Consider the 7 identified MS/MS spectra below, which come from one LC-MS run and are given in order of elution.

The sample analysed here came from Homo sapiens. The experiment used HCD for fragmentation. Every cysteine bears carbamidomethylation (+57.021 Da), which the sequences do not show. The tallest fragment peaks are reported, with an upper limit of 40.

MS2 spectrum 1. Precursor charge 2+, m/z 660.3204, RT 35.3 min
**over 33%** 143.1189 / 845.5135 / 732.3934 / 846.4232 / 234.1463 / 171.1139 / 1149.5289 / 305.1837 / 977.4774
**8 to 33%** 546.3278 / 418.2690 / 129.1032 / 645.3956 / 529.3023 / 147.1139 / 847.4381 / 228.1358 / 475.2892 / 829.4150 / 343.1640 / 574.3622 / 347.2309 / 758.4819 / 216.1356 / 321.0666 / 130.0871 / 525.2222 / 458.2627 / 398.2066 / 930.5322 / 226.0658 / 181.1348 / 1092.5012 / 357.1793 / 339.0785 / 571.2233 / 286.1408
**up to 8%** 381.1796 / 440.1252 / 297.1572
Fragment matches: 129.1032 y(1)-H2O; 130.0871 y(1)-NH3; 143.1189 a(2); 147.1139 y(1); 171.1139 b(2); 216.1356 y(2)-H2O; 228.1358 b(3); 234.1463 y(2); 286.1408 int(LGD); 305.1837 y(3); 343.1640 b(4); 357.1793 int(DQL); 418.2690 y(4); 529.3023 y(5)-NH3; 546.3278 y(5); 571.2233 b(6)-NH3; 732.3934 y(7); 829.4150 y(8)-NH3; 977.4774 y(9); 1092.5012 y(10); 1149.5289 y(11)
Shortlist:
- GLGDMNADQLASK	very high, 99%
Protein match: ATPase GET3 (GET3, O43681); Taxon: Homo sapiens

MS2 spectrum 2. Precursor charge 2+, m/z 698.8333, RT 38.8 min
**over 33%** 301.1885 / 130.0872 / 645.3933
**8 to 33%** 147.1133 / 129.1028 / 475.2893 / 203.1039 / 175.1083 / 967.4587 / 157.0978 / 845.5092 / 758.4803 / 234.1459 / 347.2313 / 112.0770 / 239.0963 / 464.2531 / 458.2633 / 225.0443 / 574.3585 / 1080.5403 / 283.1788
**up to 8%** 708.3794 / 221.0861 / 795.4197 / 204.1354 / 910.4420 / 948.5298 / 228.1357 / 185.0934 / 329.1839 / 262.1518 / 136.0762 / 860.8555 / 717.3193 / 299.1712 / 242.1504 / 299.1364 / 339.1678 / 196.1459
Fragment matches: 129.1028 y(1)-H2O; 130.0872 y(1)-NH3; 147.1133 y(1); 234.1459 y(2); 299.1712 int(AVQ); 329.1839 int(QLS); 347.2313 y(3); 458.2633 y(4)-NH3; 475.2893 y(4); 574.3585 y(5); 645.3933 y(6); 758.4803 y(7); 845.5092 y(8)
Shortlist:
- (+43.01)-TCSCSLAVQLSK	very high, 99%
Protein match: ATPase GET3 (GET3, O43681); Taxon: Homo sapiens

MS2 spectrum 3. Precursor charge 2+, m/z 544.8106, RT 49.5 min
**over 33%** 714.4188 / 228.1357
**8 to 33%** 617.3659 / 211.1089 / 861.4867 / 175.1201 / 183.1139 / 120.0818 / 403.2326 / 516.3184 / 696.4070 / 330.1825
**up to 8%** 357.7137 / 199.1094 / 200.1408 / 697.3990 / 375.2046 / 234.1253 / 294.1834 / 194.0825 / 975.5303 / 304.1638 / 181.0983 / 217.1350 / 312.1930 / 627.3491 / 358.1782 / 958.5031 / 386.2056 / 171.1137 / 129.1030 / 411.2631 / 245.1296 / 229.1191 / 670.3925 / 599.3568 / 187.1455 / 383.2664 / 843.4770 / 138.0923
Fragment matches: 120.0818 imm F; 171.1137 int(PT-CO); 175.1201 y(1); 181.0983 int(PT-H2O); 199.1094 int(PT); 200.1408 a(2); 211.1089 b(2)-NH3; 217.1350 int(FP-CO); 228.1357 b(2); 229.1191 int(VE); 245.1296 int(FP); 294.1834 int(PTI-H2O); 304.1638 y(2); 312.1930 int(PTI); 357.7137 y(6)++; 358.1782 b(3)-NH3; 375.2046 b(3); 386.2056 y(3)-NH3; 403.2326 y(3); 411.2631 int(PTIV); 516.3184 y(4); 599.3568 y(5)-H2O; 617.3659 y(5); 696.4070 y(6)-H2O; 697.3990 y(6)-NH3; 714.4188 y(6); 843.4770 y(7)-H2O; 861.4867 y(7); 958.5031 y(8)-NH3; 975.5303 y(8)
Shortlist:
- LNFPTIVER	very high, 99%
Protein match: ATPase GET3 (GET3, O43681); Taxon: Homo sapiens

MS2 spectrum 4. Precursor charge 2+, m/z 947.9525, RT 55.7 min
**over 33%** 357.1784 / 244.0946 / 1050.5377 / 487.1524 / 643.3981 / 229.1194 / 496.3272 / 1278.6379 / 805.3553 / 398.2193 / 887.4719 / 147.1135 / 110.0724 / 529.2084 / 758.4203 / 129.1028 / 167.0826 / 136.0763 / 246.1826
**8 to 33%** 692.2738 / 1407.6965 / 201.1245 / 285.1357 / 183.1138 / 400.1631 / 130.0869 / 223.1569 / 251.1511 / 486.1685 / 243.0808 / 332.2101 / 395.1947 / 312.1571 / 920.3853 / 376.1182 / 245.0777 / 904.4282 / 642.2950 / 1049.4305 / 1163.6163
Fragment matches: 110.0724 imm H; 129.1028 y(1)-H2O; 130.0869 y(1)-NH3; 136.0763 imm Y; 147.1135 y(1); 201.1245 a(2); 223.1569 int(HI-CO); 229.1194 b(2); 244.0946 int(DQ); 245.0777 int(ED); 246.1826 y(2); 251.1511 int(HI); 285.1357 int(FH); 357.1784 b(3); 376.1182 int(MED); 398.2193 int(FHI); 400.1631 int(DFH); 496.3272 y(4); 529.2084 int(EDFH); 643.3981 y(5); 758.4203 y(6); 887.4719 y(7); 1050.5377 y(8); 1163.6163 y(9); 1278.6379 y(10); 1407.6965 y(11)
Shortlist:
- LDQMEDLYEDFHIVK	very high, 99%
Protein match: ATPase GET3 (GET3, O43681); Taxon: Homo sapiens

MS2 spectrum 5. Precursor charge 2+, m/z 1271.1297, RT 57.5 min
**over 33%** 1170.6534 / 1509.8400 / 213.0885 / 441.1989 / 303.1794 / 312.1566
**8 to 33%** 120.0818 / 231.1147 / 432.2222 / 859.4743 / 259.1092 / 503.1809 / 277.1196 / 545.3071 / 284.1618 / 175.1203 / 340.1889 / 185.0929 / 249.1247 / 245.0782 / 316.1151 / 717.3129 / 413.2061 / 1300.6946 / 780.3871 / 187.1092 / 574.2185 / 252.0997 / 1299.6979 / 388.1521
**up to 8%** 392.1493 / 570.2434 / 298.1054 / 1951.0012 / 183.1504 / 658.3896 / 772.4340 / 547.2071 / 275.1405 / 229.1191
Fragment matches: 120.0818 imm F; 175.1203 y(1); 185.0929 int(PD-CO); 213.0885 int(PD); 229.1191 int(VE); 245.0782 int(ED); 249.1247 a(2); 259.1092 b(2)-H2O; 277.1196 b(2); 298.1054 int(EDA-H2O); 303.1794 y(2); 312.1566 int(PDV); 316.1151 int(EDA); 340.1889 int(EPL); 388.1521 b(3)-H2O; 392.1493 int(FED); 432.2222 y(3); 441.1989 int(PDVE); 503.1809 b(4)-H2O; 545.3071 y(4); 574.2185 b(5)-H2O; 658.3896 y(5); 772.4340 y(6); 859.4743 y(7); 1170.6534 y(10); 1299.6979 y(11); 1300.6946 y(11) M+1; 1509.8400 y(13)
Shortlist:
- EFEDAPDVEPLEPTLSNIIEQR	very high, 99%
Protein match: ATPase GET3 (GET3, O43681); Taxon: Homo sapiens

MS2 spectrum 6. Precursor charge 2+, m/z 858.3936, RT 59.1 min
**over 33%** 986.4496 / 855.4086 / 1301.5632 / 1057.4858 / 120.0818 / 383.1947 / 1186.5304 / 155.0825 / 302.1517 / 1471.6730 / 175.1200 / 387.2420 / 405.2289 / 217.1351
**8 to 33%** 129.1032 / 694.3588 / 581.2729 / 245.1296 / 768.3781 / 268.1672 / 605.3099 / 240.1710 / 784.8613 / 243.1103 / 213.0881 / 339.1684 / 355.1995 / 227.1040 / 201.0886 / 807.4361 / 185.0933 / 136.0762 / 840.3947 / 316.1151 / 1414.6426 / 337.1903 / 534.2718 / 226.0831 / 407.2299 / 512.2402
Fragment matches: 120.0818 imm F; 136.0762 imm Y; 155.0825 int(PG); 175.1200 y(1); 201.0886 int(EA); 217.1351 a(2); 245.1296 b(2); 268.1672 int(PGI); 302.1517 b(3); 316.1151 int(DEA); 383.1947 int(PGID); 405.2289 y(3); 512.2402 int(PGIDE); 534.2718 y(4); 605.3099 y(5); 768.3781 y(6); 784.8613 y(14)++; 855.4086 y(7); 986.4496 y(8); 1057.4858 y(9); 1186.5304 y(10); 1301.5632 y(11); 1414.6426 y(12); 1471.6730 y(13)
Shortlist:
- FPGIDEAMSYAEVMR	very high, 99%
Protein match: ATPase GET3 (GET3, O43681); Taxon: Homo sapiens

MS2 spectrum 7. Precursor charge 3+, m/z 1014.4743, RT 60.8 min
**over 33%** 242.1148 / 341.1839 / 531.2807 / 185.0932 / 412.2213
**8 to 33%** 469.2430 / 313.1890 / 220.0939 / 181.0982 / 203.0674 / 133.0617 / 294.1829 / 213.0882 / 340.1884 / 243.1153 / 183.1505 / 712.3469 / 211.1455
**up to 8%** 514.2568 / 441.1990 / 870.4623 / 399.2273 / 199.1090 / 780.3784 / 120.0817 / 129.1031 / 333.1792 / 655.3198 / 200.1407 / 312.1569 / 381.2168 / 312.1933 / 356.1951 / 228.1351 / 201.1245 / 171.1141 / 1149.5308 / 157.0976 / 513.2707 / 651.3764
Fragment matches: 120.0817 imm F; 133.0617 y(1); 157.0976 a(2); 171.1141 int(VA); 181.0982 int(PT-H2O); 183.1505 int(PL-CO); 185.0932 b(2); 199.1090 int(PT); 201.1245 int(LS); 203.0674 y(2)-NH3; 211.1455 int(PL); 213.0882 int(PD); 220.0939 y(2); 228.1351 int(AGV); 242.1148 b(3); 243.1153 b(3) M+1; 294.1829 int(PTL-H2O); 312.1569 int(PDV); 312.1933 int(PTL); 313.1890 a(4); 333.1792 y(3); 340.1884 int(EPL); 341.1839 b(4); 399.2273 int(PTLS); 412.2213 b(5); 441.1990 int(PDVE); 469.2430 b(6); 513.2707 y(5)-H2O; 514.2568 y(5)-NH3; 531.2807 y(5); 651.3764 int(PLEPTL); 655.3198 b(7); 712.3469 b(8); 870.4623 y(8)
Shortlist:
- (+42.01)-AAGVAGWGVEAEEFEDAPDVEPLEPTLSN	high, 90%
Protein match: ATPase GET3 (GET3, O43681); Taxon: Homo sapiens